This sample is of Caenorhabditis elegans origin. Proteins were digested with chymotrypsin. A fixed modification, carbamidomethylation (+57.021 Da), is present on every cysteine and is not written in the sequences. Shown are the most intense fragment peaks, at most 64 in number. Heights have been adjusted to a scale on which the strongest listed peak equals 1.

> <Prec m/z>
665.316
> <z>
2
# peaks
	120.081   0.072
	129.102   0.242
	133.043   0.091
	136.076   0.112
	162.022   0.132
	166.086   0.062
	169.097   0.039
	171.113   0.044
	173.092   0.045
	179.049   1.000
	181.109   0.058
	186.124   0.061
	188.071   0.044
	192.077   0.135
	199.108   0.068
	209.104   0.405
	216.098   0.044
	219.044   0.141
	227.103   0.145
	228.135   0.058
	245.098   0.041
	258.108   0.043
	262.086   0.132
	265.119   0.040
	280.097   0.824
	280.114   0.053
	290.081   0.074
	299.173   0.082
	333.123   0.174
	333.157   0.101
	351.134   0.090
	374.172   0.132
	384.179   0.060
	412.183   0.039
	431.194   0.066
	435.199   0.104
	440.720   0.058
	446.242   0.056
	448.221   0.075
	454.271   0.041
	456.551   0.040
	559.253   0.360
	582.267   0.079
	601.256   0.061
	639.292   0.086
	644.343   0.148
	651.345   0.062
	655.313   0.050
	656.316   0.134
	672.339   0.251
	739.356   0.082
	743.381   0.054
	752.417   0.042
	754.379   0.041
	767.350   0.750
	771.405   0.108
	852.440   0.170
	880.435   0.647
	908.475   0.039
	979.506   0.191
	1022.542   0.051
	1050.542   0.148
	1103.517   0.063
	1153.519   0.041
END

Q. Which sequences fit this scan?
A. AHPEFGQIVATC
Certainty: 0.99

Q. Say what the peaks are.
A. y1 179.05 | y2 280.10 | y3 351.13 | b2 209.10 | b4 435.20 | b5 582.27 | b6 639.29 | b7 767.35 | b7^2+ 384.18 | b8 880.44 | b8^2+ 440.72 | b9 979.51 | b10 1050.54 | y2-H2O 262.09 | y3-H2O 333.12 | y10-H2O 1103.52 | a2 181.11 | a7 739.36 | a8 852.44 | a10 1022.54 | prec-H2O^2+ 656.32 | internal-VA 171.11 | internal-AT 173.09 | internal-PE-CO 199.11 | internal-PE 227.10 | internal-GQI 299.17 | internal-FGQ 333.16 | internal-PEF 374.17 | internal-PEFG 431.19 | internal-FGQI 446.24 | internal-PEFGQ 559.25 | internal-PEFGQI 672.34 | F immonium 120.08 | C(cam) immonium 133.04

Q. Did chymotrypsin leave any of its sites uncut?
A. 1 altogether: after F5.

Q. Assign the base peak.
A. Peak m/z 179.049 -> y1: the last residue (C), charge 1+.

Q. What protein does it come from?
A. Nucleoporin SEH1 (npp-18, O45933), residues 71 to 82.